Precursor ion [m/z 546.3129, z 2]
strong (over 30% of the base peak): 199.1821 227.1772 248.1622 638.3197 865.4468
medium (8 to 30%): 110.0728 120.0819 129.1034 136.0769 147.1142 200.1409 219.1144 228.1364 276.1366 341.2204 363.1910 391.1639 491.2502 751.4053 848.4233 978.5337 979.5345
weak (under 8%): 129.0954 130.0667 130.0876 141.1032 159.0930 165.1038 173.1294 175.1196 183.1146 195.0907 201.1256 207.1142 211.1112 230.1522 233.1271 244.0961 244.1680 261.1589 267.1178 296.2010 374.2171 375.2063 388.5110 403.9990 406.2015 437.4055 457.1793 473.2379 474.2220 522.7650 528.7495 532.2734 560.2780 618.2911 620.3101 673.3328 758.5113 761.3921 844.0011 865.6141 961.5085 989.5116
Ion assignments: Imm-F 120.0819; y1-H2O 129.1034; y1-NH3 130.0876; y1 147.1142; a2 199.1821; int(LN-CO) 200.1409; b2 227.1772; int(LN) 228.1364; y2-H2O 230.1522; int(QD) 244.0961; y2 248.1622; int(FQ) 276.1366; b3 341.2204; y3 363.1910; int(NIF) 375.2063; int(FQD) 391.1639; y4-H2O 473.2379; y4-NH3 474.2220; y4 491.2502; y5-H2O 620.3101; y5 638.3197; y6 751.4053; y7-NH3 848.4233; y7 865.4468; y8-NH3 961.5085; y8 978.5337; y8 13C 979.5345
Peptide: LLNIFQDTK
Probability: 0.99
Mods: none | Theoretical neutral mass: 1090.6023 Da | Precursor error: +8.2 ppm | Intensity explained: 81% | Protein match: ERO1-like protein beta (ERO1B, Q86YB8) | Protein positions: 343-351 | Species: Homo sapiens | Precursor neutral mass: 1090.611 Da | Order taken from the database: none

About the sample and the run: Sample species: Homo sapiens. Peptide fragmentation: HCD.